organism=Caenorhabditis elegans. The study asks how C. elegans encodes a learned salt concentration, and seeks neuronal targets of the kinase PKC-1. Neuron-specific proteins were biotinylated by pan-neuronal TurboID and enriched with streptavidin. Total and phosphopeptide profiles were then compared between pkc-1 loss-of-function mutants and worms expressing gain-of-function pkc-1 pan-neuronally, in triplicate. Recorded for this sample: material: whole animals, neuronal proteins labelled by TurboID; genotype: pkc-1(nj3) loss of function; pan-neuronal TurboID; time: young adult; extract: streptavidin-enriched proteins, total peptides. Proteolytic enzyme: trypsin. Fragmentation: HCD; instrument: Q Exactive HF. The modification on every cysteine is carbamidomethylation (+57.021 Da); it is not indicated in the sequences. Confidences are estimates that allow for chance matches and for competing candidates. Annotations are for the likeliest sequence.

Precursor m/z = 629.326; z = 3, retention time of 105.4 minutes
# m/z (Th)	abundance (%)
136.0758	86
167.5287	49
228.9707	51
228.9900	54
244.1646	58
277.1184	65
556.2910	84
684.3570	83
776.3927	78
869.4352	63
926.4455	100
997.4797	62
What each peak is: 136.08 = immonium Y, 277.12 = int(EF), 556.29 = y4, 684.36 = y5, 776.39 = b6, 869.44 = y7, 926.45 = y8, 997.48 = y9
Assignment: RLTEFELAGGQQAFYR
Certainty: 90%
Other possibilities: none in contention
Modifications: none
Chemical formula: C85H128N24O25
Monoisotopic mass: 1884.9482 Da
Intensity explained: 74%
Cleavages seen: 6 of 15
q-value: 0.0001
Protein: NADH dehydrogenase [ubiquinone] 1 alpha subcomplex subunit 9, mitochondrial (nduf-9, Q9N3H3)
Location: 368-383
Neutral mass: 1884.956 Da
Order not fixed by the main ion series: R1-E6, G10-Q11, A13-R16